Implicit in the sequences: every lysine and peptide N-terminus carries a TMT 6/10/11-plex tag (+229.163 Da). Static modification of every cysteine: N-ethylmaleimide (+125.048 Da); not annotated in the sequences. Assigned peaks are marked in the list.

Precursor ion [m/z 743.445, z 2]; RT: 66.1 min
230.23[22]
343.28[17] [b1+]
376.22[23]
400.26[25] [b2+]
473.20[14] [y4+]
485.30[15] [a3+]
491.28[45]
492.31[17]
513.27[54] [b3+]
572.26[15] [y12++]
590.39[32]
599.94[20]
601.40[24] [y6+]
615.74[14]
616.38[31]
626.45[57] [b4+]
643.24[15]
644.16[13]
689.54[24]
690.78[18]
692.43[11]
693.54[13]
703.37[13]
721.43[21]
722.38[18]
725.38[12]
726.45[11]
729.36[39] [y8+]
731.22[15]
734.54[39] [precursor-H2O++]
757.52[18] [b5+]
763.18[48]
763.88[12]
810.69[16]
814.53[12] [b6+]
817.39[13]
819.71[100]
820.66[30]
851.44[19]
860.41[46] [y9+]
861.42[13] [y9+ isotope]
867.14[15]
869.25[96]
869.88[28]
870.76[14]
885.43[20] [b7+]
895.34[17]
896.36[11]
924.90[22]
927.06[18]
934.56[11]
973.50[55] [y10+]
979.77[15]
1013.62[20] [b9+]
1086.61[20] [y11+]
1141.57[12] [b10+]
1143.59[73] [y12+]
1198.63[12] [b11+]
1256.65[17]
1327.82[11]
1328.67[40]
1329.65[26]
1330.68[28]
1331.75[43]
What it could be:
#1 LGLLMGAGAQGLR (0.99)
PTMs: only the fixed ones; Molecular formula: C62[13C]4H117N18[15N]O17S; Monoisotopic mass: 1484.8700 Da; Matched intensity: 37%; Cleavages seen: 10 of 12; Protein: Anaphase-promoting complex subunit 2 (Anapc2, Q8BZQ7); Protein positions: 153-165; Protein's organism: Mus musculus; Observed mass: 1484.875 Da; Order taken from the database: G8-A9, L12-R13

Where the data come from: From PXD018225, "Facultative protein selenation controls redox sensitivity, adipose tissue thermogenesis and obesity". Sampled organism(s): Mus musculus. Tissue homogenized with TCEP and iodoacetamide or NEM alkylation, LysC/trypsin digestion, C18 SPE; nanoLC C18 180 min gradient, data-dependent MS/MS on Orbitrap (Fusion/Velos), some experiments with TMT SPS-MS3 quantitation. Protease for the digest: trypsin. Fragmentation: CID; instrument: LTQ Orbitrap Velos. Fragment masses are of low resolution, good to about 0.5 m/z.